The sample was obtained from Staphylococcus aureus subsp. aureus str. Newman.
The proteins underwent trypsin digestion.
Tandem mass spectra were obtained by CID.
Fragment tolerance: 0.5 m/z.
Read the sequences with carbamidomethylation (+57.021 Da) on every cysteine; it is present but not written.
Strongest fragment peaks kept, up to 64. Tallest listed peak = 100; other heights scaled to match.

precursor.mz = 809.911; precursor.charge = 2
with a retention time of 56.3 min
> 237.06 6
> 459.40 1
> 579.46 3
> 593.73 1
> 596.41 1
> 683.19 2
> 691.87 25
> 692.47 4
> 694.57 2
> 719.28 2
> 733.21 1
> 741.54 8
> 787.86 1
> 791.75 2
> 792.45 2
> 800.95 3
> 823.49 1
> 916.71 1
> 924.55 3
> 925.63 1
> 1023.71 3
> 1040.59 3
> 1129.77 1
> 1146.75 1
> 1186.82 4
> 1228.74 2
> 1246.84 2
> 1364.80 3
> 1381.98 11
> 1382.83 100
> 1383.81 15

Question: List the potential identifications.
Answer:
1) HVPVYVTEDMVGHK(+8) (confidence 99%)

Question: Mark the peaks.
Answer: 237.06 [b2] | 579.46 [y5] | 596.41 [b5] | 691.87 [y12²⁺] | 741.54 [y13²⁺] | 800.95 [precursor-H2O²⁺] | 924.55 [y8] | 925.63 [b8] | 1023.71 [y9] | 1040.59 [b9] | 1186.82 [y10] | 1364.80 [y12-H2O] | 1382.83 [y12] | 1383.81 [y12 isotope]

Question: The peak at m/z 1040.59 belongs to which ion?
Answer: Ion b9 is the peak at m/z 1040.59: the first 9 residues (HVPVYVTED), charge 1+.

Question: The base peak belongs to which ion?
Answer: The signal at m/z 1382.83 corresponds to y12, namely the last 12 residues (PVYVTEDMVGHK), charge 1+.

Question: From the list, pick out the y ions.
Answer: y5, y8, y9, y10, y12 and y13.

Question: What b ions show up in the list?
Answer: b2, b5, b8 and b9.